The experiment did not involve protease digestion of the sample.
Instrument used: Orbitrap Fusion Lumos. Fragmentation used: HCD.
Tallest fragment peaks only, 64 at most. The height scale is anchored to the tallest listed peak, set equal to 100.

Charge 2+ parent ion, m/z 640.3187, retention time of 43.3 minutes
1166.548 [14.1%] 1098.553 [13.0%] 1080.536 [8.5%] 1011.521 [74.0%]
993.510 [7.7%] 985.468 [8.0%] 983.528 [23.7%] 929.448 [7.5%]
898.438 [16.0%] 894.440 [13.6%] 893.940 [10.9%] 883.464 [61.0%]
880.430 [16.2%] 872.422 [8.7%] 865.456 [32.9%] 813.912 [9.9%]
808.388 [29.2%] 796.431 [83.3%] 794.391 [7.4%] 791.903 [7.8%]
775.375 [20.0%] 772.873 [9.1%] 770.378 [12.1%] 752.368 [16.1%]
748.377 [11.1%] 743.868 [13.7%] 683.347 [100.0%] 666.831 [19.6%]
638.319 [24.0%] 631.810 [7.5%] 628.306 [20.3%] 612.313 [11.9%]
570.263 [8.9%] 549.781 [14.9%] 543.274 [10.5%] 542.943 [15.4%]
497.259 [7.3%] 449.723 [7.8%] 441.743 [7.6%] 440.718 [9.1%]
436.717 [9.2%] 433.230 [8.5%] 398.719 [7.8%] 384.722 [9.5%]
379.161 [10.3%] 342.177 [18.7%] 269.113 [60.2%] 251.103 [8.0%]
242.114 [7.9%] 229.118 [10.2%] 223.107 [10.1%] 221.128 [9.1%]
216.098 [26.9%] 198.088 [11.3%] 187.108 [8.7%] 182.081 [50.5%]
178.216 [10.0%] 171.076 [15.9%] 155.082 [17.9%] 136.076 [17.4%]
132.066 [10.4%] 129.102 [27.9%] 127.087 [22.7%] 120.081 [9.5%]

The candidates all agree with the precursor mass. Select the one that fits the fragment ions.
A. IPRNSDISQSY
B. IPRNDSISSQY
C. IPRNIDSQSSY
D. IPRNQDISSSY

Option A. b and y ions that find a matching peak: 11 for A, 9 for B, 8 for C and 6 for D.

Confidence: very high
Peak assignments: {"136.076": "Imm-Y", "182.081": "y1", "198.088": "internal SQ-H2O", "216.098": "internal SQ", "229.118": "internal DI", "251.103": "y2-H2O", "269.113": "y2", "342.177": "b6++", "379.161": "y3-H2O", "398.719": "b7++", "433.230": "b8-H2O++", "497.259": "b9-H2O++", "549.781": "b10++", "570.263": "internal PRNSD", "631.810": "prec-NH3++", "683.347": "b6", "796.431": "b7", "865.456": "b8-H2O", "883.464": "b8", "983.528": "a9", "993.510": "b9-H2O", "1011.521": "b9", "1080.536": "b10-H2O", "1098.553": "b10", "1166.548": "y10"}